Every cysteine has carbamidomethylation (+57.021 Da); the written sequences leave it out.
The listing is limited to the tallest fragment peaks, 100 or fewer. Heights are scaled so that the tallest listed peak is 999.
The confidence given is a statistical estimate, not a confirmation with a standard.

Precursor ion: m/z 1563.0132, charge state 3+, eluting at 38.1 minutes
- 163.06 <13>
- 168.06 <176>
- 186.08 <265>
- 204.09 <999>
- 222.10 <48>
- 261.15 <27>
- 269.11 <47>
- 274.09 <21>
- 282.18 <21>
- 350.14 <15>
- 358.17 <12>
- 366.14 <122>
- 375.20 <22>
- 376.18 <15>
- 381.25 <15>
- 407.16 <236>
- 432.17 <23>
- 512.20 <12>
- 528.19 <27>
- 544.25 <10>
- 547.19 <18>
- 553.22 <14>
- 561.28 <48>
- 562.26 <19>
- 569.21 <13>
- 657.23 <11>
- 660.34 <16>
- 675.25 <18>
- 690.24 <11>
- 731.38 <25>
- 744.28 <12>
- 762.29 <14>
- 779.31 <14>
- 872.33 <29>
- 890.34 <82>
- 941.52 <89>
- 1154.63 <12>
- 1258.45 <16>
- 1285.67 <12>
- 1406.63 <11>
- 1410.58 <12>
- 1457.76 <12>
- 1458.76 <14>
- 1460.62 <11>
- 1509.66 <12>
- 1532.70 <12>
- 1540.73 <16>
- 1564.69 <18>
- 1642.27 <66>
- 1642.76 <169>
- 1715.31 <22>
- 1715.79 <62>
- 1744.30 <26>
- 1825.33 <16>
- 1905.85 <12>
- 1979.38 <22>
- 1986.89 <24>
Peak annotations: y3 = 261.15; y4 = 375.20; y5 = 561.28; y6 = 660.34; y7 = 731.38; y9 = 941.52; y11 = 1154.63; y12 = 1285.67; y14 = 1457.76; b2 = 269.11; b3 = 432.17; b4 = 547.19; b5 = 675.25; b6 = 762.29; b7 = 890.34; b11 = 1410.58; y4-NH3 = 358.17; y5-NH3 = 544.25; b6-H2O = 744.28; b7-H2O = 872.33; HexNAc-2H2O = 168.06; HexNAc-H2O = 186.08; HexNAc = 204.09; HexHexNAc = 366.14; HexHexNAcFuc = 512.20; Hex2HexNAc = 528.19; Y0 2+ = 1540.73; Y1 2+ = 1642.27; Y4 2+ = 1905.85; Y5 2+ = 1986.89; int. PIA = 282.18; int. VPIA = 381.25; y14 iso1 = 1458.76; Y1 2+ iso1 = 1642.76
Candidate: MHYDQSQPPYYN(HexNAc4Hex4Fuc1)VTAMNVPIAVWNGGK
P(correct): 90%
Not ruled out: none found
Elemental formula: C201H304N40O84S2 | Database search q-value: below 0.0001 | Observed mass: 4686.018 Da | Order not fixed by the main ion series: M1-H2, P8-Y11, N12-V13, T14-A15, N17-V18, P19-I20, G25-K27

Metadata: Proteins were digested with trypsin. Dissociation method: HCD.